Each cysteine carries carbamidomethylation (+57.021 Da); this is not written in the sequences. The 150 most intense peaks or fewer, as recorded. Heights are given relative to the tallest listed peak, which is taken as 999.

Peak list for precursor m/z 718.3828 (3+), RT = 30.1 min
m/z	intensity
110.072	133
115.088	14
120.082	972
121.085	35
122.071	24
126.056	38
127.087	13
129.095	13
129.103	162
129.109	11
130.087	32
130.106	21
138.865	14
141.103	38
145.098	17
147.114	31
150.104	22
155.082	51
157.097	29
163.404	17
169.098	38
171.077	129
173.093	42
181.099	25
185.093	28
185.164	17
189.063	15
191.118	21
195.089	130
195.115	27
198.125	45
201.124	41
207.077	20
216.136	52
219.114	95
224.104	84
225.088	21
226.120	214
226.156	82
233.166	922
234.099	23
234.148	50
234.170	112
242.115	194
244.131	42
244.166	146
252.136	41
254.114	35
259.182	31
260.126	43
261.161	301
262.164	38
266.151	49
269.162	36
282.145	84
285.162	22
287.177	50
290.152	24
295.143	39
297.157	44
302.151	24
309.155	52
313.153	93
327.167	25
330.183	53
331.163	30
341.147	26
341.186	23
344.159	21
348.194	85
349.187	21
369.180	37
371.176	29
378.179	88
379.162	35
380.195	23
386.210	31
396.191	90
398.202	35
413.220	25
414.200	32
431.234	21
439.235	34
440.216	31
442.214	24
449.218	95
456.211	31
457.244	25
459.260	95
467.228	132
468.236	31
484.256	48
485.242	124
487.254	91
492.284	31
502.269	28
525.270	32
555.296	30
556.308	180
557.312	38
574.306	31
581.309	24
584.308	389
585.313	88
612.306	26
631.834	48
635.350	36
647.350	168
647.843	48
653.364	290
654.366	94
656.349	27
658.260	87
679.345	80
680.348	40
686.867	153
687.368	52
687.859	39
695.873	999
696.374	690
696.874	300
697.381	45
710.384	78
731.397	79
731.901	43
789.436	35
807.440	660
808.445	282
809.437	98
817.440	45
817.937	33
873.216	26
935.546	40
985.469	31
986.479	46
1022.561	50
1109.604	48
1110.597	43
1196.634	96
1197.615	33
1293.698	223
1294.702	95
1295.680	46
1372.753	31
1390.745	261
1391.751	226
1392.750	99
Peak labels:
y1 +K	147.11
y2 +S	234.15
y4 +PQ	459.26
y5 +P	556.31
y6 +P	653.36
y7 +G	710.38
y8 +P	807.44
y9 +K	935.55
y10 +S	1022.56
y11 +S	1109.60
y11++	555.30
y12 +S	1196.63
y13 +P	1293.70
y13++	647.35
y14 +P	1390.75
y14++	695.87
y15++ +A	731.40
y17++ +AT	817.44
b2 +FL	261.16
b3 +S	348.19
y1-H2O	129.10
y1-NH3	130.09
y2-H2O	216.14
y3-NH3++	173.09
y6-H2O	635.35
y8-H2O	789.44
y14-H2O	1372.75
y14-H2O++	686.87
b3-H2O	330.18
b4-H2O	431.23
b5-H2O	502.27
a2	233.17
int PG-CO	127.09
int AP-CO	141.10
int PG	155.08
int PS-CO	157.10
int AP	169.10
int PS	185.09
int PP	195.12
int PQ-CO	198.13
int LS	201.12
int PQ	226.12
int KP	226.16
int STA-H2O	242.12
int TAA	244.13
int PGP	252.14
int STA	260.13
int APP	266.15
int PPS	282.15
int PQS-H2O	295.14
int PQS	313.15
int STAA	331.16
int ATAP	341.19
int PGPP	349.19
int PPSS	369.18
int PPSSS	456.21
int PSSSK	487.25
int PGPPPQ	574.31
int PPSSSK	584.31
immonium F	120.08
immonium F M+1	121.09
y1-H2O M+1	130.11
a2 M+1	234.17
b2 M+1	262.16
y5 M+1	557.31
int PPSSSK M+1	585.31
y6 M+1	654.37
y14-H2O++ M+1	687.37
y14++ M+1	696.37
y14++ M+2	696.87
y14++ M+3	697.38
y15++ M+1	731.90
y8 M+1	808.45
y17++ M+1	817.94
y11 M+1	1110.60
y13 M+1	1294.70
y14 M+1	1391.75
y14 M+2	1392.75
Suggested sequence: FLSTAATAPPSSSKPGPPPQSK
Probability: 99%
Alternative assignments: -
Mods: none; Calculated monoisotopic mass: 2152.1164 Da; Intensity explained: 77%; Species: Homo sapiens; Observed mass: 2152.127 Da; Order not fixed by the main ion series: F1-L2, T4-A5, A6-T7, P19-Q20

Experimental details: Source organism: Homo sapiens. The data were collected using HCD fragmentation.